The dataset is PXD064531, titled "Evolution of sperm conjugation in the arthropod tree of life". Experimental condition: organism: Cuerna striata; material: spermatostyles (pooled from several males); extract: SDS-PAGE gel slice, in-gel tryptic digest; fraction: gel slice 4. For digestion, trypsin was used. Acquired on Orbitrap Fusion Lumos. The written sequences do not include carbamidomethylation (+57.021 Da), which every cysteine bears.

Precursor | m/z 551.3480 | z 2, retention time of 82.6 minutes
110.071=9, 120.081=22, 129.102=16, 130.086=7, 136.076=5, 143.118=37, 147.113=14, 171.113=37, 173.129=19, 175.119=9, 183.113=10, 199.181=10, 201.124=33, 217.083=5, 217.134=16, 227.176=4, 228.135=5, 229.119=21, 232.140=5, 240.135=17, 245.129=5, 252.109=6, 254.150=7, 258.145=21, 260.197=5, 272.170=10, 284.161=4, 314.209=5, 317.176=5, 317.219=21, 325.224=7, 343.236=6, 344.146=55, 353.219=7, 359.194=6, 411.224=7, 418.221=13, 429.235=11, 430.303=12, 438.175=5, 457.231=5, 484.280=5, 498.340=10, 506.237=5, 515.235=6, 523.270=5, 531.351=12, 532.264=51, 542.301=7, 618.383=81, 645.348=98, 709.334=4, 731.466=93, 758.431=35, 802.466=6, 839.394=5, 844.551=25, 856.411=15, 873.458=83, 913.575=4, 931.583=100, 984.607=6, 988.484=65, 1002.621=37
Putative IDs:
1. IGSTLLEKIK	highly likely
Mods: none | Chemical formula: C50H92N12O15 | Calculated monoisotopic mass: 1100.6805 Da | Precursor mass error: +0.8 ppm | Share of listed intensity explained: 23% | Backbone bonds with an ion: 5 of 9 | From protein: HAP1 N-terminal domain-containing protein (g.1147, A0A1B6FI70) | Measured neutral mass: 1100.681 Da
Explained peaks:
  931.583 y8
  143.118 a2
  171.113 b2
  844.551 y7
  258.145 b3
  240.135 b3-H2O
  129.102 y1-H2O
  147.113 y1
  130.086 y1-NH3
  359.194 b4
  260.197 y2
  913.575 y8-H2O
Probable co-eluting peptide: LDDIINWGR (2+), giving y1 175.119, b2 229.119, y2 232.140, b3 344.146, y3 418.221, b4 457.231, y4 532.264, y5 645.348, y6 758.431, y7 873.458, y8 988.484